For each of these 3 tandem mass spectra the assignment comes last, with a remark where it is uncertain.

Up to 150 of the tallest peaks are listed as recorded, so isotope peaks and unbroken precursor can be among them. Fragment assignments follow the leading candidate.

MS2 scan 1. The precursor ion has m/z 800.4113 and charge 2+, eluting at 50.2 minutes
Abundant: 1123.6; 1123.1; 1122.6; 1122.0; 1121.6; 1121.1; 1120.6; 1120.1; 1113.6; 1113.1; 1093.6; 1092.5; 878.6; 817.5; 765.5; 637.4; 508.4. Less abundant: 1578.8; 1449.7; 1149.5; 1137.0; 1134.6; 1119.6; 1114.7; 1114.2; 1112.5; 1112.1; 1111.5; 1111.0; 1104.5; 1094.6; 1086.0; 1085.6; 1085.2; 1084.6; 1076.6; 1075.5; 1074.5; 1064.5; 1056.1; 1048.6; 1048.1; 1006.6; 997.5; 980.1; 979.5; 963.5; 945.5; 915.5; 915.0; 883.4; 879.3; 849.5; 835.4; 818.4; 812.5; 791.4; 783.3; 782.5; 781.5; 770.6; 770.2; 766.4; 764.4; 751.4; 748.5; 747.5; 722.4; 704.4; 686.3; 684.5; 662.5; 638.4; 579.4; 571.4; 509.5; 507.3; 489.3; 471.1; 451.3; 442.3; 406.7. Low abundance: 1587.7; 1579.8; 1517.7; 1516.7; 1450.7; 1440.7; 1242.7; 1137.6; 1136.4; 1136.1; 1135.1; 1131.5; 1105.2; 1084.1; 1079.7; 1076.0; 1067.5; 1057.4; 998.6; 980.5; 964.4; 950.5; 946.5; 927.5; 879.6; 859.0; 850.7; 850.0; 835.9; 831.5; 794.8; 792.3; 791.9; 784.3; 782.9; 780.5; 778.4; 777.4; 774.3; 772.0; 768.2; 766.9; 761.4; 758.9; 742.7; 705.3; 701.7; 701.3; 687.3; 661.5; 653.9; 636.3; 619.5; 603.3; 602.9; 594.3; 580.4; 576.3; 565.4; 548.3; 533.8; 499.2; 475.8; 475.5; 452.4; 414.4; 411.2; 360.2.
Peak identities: 451.3 y1 +K[TMTpro] | 508.4 y2 +G | 637.4 y3 +E | 765.5 y4 +Q | 878.6 y5 +L | 1006.6 y6 +Q | 1093.6 y7 +S | 662.5 y9^2 +TE | 507.3 b4 | 594.3 b5 +S | 722.4 b6 +Q | 835.4 b7 +L | 963.5 b8 +Q | 1092.5 b9 +E | 1149.5 b10 +G | 747.5 y4-H2O | 748.5 y4-NH3 | 360.2 b3-H2O | 489.3 b4-H2O | 576.3 b5-H2O | 817.5 b7-H2O | 945.5 b8-H2O | 1074.5 b9-H2O | 1131.5 b10-H2O | 791.4 precursor-H2O^2 | 452.4 y1 iso1 | 509.5 y2 iso1 | 638.4 y3 iso1 | 766.4 y4 iso1 | 964.4 b8 iso1 | 1094.6 y7 iso1
Putative IDs: {"EFTESQLQEGK[TMTpro]": "99%"}
Formula: C63[13C]7H111N15[15N]2O25
Intensity explained: 30%
Taxon: Homo sapiens
Order not shown by the fragments: E1-F2, T3-E4

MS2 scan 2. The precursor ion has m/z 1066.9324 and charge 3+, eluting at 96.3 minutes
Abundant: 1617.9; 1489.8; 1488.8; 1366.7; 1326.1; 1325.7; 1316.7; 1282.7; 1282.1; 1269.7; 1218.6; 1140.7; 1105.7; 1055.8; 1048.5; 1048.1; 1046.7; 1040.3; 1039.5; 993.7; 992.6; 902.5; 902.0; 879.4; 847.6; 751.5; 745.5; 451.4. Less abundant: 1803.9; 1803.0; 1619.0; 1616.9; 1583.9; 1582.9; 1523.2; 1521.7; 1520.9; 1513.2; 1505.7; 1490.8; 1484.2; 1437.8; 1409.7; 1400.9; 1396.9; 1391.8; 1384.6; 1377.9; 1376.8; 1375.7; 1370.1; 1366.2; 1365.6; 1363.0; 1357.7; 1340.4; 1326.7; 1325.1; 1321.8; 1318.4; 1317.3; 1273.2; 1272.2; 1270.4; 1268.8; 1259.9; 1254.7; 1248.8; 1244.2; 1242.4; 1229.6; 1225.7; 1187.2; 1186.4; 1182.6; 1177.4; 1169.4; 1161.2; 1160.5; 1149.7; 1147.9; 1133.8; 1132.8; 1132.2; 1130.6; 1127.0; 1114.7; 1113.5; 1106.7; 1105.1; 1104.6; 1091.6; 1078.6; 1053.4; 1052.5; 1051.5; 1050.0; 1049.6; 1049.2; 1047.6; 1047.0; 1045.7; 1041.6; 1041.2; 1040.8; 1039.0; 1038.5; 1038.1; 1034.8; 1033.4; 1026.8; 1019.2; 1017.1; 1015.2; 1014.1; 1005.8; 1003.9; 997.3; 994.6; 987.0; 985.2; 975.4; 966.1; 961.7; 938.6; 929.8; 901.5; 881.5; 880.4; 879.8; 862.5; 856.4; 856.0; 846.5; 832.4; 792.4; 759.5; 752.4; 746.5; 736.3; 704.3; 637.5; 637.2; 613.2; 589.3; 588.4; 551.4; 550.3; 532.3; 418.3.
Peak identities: 451.4 y1 +K[TMTpro] | 550.3 y2 +V | 637.5 y3 +S | 751.5 y4 +N | 879.4 y5 +Q | 992.6 y6 +L | 1105.7 y7 +L | 1268.8 y8 +Y | 1396.9 y9 +Q | 1582.9 y11 +N[Deamidated]A | 856.0 y12^2 +Q | 418.3 b1 +[TMTpro]-I | 745.5 b4 +ITI | 846.5 b5 +T | 1132.8 b8 +GTQ | 1375.7 b10 +DQ | 1488.8 b11 +I | 1616.9 b12 +Q | 1803.0 b14 +N[Deamidated]A | 902.0 b14^2 | 966.1 b15^2 +Q | 1282.1 b20^2 | 1325.7 b21^2 +S | 862.5 y5-NH3 | 551.4 y2 iso1 | 746.5 b4 iso1 | 752.4 y4 iso1 | 993.7 y6 iso1 | 1106.7 y7 iso1 | 1803.9 b14 iso1
Putative IDs: {"[TMTpro]-IITITGTQDQIQN[Deamidated]AQYLLQNSVK[TMTpro]": "30%", "[TMTpro]-IITITGTQ[Deamidated]DQIQNAQYLLQNSVK[TMTpro]": "15%", "[TMTpro]-IITITGTQDQIQ[Deamidated]NAQYLLQNSVK[TMTpro]": "10%", "something unlisted": "45%"}
Localization is not certain.

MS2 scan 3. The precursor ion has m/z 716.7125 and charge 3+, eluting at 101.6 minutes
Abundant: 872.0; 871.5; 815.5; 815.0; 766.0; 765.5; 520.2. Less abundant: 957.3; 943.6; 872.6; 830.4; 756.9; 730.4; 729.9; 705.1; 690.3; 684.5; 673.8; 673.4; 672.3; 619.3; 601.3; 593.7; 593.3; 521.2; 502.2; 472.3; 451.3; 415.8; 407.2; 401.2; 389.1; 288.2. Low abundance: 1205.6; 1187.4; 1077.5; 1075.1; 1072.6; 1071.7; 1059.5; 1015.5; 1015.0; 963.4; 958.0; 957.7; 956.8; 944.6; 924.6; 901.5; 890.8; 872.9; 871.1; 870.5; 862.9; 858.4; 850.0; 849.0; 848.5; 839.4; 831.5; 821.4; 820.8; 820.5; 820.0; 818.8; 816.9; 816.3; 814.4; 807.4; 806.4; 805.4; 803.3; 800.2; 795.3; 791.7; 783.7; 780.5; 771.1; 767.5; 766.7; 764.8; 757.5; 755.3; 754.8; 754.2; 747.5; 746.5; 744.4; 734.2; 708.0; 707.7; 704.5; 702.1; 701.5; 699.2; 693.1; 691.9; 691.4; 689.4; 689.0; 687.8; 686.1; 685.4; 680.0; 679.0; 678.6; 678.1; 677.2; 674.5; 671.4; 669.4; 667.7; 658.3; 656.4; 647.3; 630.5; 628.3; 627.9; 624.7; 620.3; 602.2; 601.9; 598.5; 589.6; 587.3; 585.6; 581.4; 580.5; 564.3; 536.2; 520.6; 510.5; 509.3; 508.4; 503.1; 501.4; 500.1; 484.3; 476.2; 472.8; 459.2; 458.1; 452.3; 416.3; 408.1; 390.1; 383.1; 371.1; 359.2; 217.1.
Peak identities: 407.2 y4 | 520.2 y5 +L | 619.3 y6 +V | 690.3 y7 +A | 963.4 y9 +C[Carbamidomethyl]L | 1077.5 y10 +N | 1205.6 y11 +Q | 830.4 b5 | 415.8 b5^2 | 943.6 b6 +L | 472.3 b6^2 | 1071.7 b7 +Q | 673.4 b9^2 +NC[Carbamidomethyl] | 730.4 b10^2 +L | 765.5 b11^2 +A | 815.0 b12^2 +V | 871.5 b13^2 +L | 389.1 y4-H2O | 502.2 y5-H2O | 601.3 y6-H2O | 672.3 y7-H2O | 408.1 y4 iso1 | 503.1 y5-H2O iso1 | 620.3 y6 iso1 | 691.4 y7 iso1 | 831.5 b5 iso1 | 944.6 b6 iso1 | 1072.6 b7 iso1
Putative IDs: {"[TMTpro]-GNLQLLQNC[Carbamidomethyl]LAVLN[Deamidated]GDT": "90%"}
Formula: C85[13C]7H155N23[15N]2O31S
Intensity explained: 47%
Taxon: Homo sapiens
Order not shown by the fragments: G1-L5, N14-T17

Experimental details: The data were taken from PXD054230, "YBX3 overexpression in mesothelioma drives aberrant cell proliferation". The specimen is from Homo sapiens. Sample details: material: cultured cells; mixed conditions: mesothelioma patient-derived cell lines 7T, 8T, 13T and healthy primary control cells. The protein sample was treated with trypsin for digestion. Note that the data were acquired on Orbitrap Fusion Lumos with CID fragmentation. Fragment m/z values are accurate only to about 0.5.